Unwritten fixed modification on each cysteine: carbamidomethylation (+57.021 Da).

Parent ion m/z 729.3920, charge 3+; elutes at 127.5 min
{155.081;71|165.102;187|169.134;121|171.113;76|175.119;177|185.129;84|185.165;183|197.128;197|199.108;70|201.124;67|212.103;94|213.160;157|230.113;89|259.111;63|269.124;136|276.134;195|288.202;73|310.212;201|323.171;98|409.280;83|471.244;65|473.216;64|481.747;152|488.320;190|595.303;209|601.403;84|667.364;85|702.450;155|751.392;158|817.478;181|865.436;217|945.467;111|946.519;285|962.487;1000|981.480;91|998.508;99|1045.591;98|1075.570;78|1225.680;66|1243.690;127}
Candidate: VIANAGPGNFGLLPNGVFCLR
Reliability: highly likely
Elemental formula: C99H156N28O26S; Theoretical neutral mass: 2185.1466 Da; Precursor error: +3.4 ppm; Observed mass: 2185.154 Da; Order not shown by the fragments: V1-I2, A3-G11, G16-V17, F18-C19
Marked peaks:
mz,ion
175.119,y1
288.202,y2
595.303,y4
751.392,y6
865.436,y7
962.487,y8
481.747,y8(2+)
1075.570,y9
213.160,b2
998.508,b11
945.467,y8-NH3
981.480,b11-NH3
185.165,a2
155.081,internal GP
171.113,internal GL
185.129,internal IA
212.103,internal PN
269.124,internal PGN
473.216,internal PGNFG

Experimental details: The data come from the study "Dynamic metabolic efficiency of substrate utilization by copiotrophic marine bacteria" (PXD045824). The study's record names Alteromonas macleodii and Ruegeria pomeroyi DSS-3. Two copiotrophic marine bacteria, Ruegeria pomeroyi DSS-3 and Alteromonas macleodii MIT1002, were grown in batch culture on glucose, acetate, or both at equal carbon equivalents. Growth, uptake, respiration and gene and protein expression were followed through the growth cycle to understand determinants of bacterial growth and carbon use efficiency. Proteomes of biological triplicates were measured by label-free LC-MS/MS. Recorded for this sample: strain: DSS-3; material: cells; medium: glucose + acetate. The digesting enzyme was trypsin. The measurements were made on Orbitrap Fusion.